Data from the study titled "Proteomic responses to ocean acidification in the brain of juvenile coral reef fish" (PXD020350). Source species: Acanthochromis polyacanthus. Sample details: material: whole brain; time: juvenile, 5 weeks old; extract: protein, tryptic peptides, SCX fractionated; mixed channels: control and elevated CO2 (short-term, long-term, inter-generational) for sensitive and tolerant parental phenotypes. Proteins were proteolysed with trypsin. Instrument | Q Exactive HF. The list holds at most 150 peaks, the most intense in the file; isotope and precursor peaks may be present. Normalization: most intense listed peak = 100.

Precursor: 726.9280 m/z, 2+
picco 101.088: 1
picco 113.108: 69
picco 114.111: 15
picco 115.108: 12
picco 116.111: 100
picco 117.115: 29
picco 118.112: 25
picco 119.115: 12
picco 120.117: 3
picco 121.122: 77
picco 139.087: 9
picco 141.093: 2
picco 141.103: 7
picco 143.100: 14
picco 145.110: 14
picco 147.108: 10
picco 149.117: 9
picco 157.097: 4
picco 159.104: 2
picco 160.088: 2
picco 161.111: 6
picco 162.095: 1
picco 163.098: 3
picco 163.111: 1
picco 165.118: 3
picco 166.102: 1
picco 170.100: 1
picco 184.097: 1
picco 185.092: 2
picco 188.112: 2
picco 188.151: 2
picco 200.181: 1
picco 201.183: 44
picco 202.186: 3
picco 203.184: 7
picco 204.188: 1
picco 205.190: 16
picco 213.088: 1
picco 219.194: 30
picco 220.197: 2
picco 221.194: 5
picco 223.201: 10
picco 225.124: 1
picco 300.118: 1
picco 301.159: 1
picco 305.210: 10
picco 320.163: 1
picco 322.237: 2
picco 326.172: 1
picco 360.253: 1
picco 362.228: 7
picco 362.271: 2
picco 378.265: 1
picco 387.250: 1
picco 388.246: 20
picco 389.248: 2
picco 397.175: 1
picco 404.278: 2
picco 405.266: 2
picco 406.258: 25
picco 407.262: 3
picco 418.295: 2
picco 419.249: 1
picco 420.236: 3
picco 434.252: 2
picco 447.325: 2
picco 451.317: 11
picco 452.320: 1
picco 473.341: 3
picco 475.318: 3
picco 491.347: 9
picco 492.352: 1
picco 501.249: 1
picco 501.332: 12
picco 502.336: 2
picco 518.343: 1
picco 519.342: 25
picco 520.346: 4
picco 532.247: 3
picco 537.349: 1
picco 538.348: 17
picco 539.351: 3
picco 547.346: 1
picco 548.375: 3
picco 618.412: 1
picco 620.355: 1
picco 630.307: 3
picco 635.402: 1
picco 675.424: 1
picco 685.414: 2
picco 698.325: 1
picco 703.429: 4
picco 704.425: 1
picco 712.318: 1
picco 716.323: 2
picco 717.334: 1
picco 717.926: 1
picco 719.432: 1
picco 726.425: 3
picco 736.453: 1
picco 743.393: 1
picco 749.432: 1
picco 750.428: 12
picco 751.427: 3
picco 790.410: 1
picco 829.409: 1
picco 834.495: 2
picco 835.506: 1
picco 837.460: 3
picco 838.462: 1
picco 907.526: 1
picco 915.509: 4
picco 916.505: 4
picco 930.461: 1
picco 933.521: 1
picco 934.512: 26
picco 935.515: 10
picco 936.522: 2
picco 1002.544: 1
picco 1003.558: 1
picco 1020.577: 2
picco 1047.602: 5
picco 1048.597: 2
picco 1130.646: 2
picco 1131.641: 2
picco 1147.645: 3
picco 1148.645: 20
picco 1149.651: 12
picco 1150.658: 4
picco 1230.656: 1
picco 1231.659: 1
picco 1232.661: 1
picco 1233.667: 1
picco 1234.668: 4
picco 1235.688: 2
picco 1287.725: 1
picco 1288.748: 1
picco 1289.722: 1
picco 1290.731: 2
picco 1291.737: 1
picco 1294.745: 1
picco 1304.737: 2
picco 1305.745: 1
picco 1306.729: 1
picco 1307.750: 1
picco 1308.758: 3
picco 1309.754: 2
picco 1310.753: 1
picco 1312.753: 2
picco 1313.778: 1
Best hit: (+304.21)-TLPSPDSK(+304.21), secure
Molecular formula: C50[13C]14H109N15[15N]2O20; Monoisotopic mass: 1451.8445 Da; Precursor error: -2.1 ppm; Share of listed intensity explained: 58%; Cleavages seen: 6 of 7; Neutral mass: 1451.841 Da; Order not shown by the fragments: P5-D6
Peak labels: 451.317: y1; 538.348: y2; 750.428: y4; 837.460: y5; 934.512: y6; 1047.602: y7; 406.258: b1; 519.342: b2; 703.429: b4; 915.509: b6; 1002.544: b7; 501.332: b2-H2O; 685.414: b4-H2O; 378.265: a1; 491.347: a2; 717.926: parent-H2O^2; 300.118: int SPD; 305.210: tag ion; 113.108: tag reporter; 114.111: tag reporter; 115.108: tag reporter; 116.111: tag reporter; 117.115: tag reporter; 118.112: tag reporter; 119.115: tag reporter; 120.117: tag reporter; 121.122: tag reporter; 407.262: b1 M+1; 452.320: y1 M+1; 492.352: a2 M+1; 502.336: b2-H2O M+1; 520.346: b2 M+1; 539.351: y2 M+1; 751.427: y4 M+1; 838.462: y5 M+1; 916.505: b6 M+1; 935.515: y6 M+1; 936.522: y6 M+2; 1048.597: y7 M+1